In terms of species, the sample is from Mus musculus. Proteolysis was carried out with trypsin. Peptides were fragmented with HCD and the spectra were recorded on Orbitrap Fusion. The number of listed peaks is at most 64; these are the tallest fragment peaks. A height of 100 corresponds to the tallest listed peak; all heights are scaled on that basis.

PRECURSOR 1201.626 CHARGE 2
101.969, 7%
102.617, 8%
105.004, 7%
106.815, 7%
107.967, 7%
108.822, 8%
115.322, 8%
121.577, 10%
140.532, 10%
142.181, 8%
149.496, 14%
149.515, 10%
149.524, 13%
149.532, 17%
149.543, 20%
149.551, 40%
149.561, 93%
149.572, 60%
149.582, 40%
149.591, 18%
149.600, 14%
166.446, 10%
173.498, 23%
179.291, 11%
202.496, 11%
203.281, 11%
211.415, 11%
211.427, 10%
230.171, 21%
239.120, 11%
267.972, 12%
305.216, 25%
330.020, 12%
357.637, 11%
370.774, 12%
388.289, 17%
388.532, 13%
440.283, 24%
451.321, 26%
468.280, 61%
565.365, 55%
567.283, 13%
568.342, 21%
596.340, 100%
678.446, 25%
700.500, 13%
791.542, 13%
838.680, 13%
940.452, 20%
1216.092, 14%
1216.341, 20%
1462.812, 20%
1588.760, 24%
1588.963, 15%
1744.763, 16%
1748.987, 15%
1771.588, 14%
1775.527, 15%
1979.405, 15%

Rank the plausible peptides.
[TMTpro]-YQPC[Carbamidomethyl]SPSTQEELINK[TMTpro], confident

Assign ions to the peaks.
whole tag at 305.216, a1 at 440.283, y1 at 451.321, b1 at 468.280, y2 at 565.365, a2 at 568.342, b2 at 596.340, y3 at 678.446, y4 at 791.542, b5 at 940.452, y10 at 1462.812

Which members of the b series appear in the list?
b1, b2 and b5.

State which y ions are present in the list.
y1, y2, y3, y4 and y10.

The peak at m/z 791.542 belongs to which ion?
You are looking at y4 at m/z 791.542, which corresponds to the last 4 residues (LINK), charge 1+.

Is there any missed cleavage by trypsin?
No missed sites.